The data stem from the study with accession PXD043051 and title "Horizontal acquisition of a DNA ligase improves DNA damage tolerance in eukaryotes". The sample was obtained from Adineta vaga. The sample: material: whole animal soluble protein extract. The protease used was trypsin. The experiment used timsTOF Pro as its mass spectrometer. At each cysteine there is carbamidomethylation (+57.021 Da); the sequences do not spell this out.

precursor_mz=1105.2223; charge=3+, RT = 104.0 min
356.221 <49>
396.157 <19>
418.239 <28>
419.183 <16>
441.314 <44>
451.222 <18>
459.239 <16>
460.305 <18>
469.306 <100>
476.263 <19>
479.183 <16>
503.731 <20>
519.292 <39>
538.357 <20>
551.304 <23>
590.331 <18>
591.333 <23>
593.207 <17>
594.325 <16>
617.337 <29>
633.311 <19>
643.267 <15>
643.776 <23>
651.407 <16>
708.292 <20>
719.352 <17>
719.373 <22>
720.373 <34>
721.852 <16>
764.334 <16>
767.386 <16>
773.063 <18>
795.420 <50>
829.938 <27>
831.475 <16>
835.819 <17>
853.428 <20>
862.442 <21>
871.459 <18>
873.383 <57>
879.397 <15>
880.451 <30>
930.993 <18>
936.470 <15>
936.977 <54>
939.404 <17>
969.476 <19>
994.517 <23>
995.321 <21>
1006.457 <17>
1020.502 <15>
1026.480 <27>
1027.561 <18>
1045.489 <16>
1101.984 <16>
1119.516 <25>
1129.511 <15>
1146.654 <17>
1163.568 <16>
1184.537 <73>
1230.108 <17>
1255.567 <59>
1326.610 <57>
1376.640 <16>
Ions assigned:
418.24,y_4
519.29,y_5
590.33,y_6
719.37,y_7
879.40,y_8
1026.48,y_9
1184.54,y_11
1255.57,y_12
1326.61,y_13
1163.57,y_23(2+)
356.22,b_3
469.31,b_4
871.46,b_7-H2O
633.31,internal PCYVL
Best hit: LLEIPCYVLMGANIATEVAAGTFCEATVGSR [strong]
Mods: only the fixed ones
Formula: C144H233N37O46S3
Precursor mass error: +7.8 ppm
Share of listed intensity explained: 33%
Cleavages seen: 12 of 30
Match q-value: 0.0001
Measured neutral mass: 3312.645 Da
Stretches of unproven order: L1-E3, P5-V8, L9-V18, G21-T22, V28-R31